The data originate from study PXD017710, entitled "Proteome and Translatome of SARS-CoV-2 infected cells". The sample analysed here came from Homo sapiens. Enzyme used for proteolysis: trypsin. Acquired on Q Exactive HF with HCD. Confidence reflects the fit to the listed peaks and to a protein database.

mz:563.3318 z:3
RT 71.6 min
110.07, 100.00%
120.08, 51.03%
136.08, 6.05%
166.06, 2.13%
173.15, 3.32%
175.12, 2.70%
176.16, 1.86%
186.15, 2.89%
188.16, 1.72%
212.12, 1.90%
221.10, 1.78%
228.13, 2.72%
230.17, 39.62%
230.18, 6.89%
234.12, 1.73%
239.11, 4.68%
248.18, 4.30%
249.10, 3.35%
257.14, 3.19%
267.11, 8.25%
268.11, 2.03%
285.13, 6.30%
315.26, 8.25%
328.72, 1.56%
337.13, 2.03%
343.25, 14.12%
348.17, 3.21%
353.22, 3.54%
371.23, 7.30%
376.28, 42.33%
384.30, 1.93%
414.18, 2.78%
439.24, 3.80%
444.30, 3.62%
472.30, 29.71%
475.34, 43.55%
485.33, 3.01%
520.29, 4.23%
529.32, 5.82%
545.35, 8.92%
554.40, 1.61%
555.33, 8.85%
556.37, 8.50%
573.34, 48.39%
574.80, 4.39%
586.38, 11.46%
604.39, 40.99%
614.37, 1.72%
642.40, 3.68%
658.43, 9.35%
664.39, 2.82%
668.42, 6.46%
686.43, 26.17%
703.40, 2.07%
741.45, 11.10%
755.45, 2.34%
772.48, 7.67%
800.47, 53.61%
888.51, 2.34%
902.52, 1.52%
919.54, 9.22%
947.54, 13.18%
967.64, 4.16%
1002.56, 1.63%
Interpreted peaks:
376.28 → y1
475.34 → y2
604.39 → y3
741.45 → y4
371.23 → y4++
888.51 → y5
1002.56 → y6
343.25 → b1
472.30 → b2
573.34 → b3
686.43 → b4
800.47 → b5
947.54 → b6
586.38 → y3-H2O
555.33 → b3-H2O
668.42 → b4-H2O
315.26 → a1
444.30 → a2
545.35 → a3
658.43 → a4
772.48 → a5
919.54 → a6
228.13 → internal IN
239.11 → internal HE-CO
249.10 → internal HE-H2O
257.14 → internal FH-CO
267.11 → internal HE
285.13 → internal FH
414.18 → internal FHE
110.07 → imm H
120.08 → imm F
230.17 → intact tag
Candidate: [TMT6plex]-IETINFHEVK[TMT6plex] (0.99)
Modifications: a TMT 6/10/11-plex tag on the N-terminus and a TMT 6/10/11-plex tag on K10 | Chemical formula: C72[13C]8H128N16[15N]2O21 | Theoretical neutral mass: 1686.9711 Da | Precursor mass error: +1.5 ppm | Matched intensity: 86% | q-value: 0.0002 | Source protein: Cleavage and polyadenylation specificity factor subunit 3 (CPSF3, Q9UKF6) | Residues: 135-144 | Protein's organism: Homo sapiens | Neutral mass: 1686.974 Da | Stretches of unproven order: none